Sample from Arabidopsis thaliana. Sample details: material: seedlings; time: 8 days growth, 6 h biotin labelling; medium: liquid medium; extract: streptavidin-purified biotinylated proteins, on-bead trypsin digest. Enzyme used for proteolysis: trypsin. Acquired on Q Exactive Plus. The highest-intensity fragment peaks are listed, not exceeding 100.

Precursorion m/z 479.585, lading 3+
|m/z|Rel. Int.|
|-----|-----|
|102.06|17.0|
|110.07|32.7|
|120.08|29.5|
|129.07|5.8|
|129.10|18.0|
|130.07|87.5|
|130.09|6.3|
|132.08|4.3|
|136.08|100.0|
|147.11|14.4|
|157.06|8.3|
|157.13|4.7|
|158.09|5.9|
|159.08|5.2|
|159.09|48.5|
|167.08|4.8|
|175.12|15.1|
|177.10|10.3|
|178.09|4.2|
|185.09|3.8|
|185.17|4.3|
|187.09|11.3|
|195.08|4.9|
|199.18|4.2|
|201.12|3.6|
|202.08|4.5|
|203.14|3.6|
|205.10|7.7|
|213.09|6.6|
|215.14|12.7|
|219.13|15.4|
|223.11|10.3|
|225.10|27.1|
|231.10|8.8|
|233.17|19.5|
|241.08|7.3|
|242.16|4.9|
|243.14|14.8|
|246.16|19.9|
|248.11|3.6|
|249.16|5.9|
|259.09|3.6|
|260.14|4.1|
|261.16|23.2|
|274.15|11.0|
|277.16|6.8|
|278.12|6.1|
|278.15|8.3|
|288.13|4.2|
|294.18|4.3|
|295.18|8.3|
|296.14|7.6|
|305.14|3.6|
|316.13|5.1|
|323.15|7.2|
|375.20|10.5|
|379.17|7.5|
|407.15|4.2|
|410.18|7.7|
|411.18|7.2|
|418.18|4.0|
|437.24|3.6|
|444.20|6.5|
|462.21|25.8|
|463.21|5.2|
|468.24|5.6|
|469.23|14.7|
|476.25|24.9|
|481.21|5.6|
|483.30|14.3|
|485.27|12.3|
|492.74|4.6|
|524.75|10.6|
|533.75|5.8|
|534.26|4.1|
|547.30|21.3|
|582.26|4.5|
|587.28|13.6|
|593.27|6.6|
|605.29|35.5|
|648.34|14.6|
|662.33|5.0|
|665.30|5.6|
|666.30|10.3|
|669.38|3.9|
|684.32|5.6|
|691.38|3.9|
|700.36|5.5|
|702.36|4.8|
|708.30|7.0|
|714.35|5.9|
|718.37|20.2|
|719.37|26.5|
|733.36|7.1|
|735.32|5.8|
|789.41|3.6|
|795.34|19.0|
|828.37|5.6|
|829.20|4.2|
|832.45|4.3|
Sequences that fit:
1. KLDQYALETEAR | secure
Elemental formula: C62H101N17O22
Theoretical neutral mass: 1435.7307 Da
Matched intensity: 29%
Bonds covered: 8 of 11
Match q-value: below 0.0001
Measured neutral mass: 1435.733 Da
Fragment ions:
175.12,y1 +R
246.16,y2 +A
375.20,y3 +E
476.25,y4 +T
605.29,y5 +E
718.37,y6 +L
789.41,y7 +A
485.27,b4
648.34,b5 +Y
719.37,b6 +A
832.45,b7 +L
158.09,y1-NH3
587.28,y5-H2O
700.36,y6-H2O
468.24,b4-NH3
691.38,a6
407.15,int. DQY
102.06,imm(E)
136.08,imm(Y)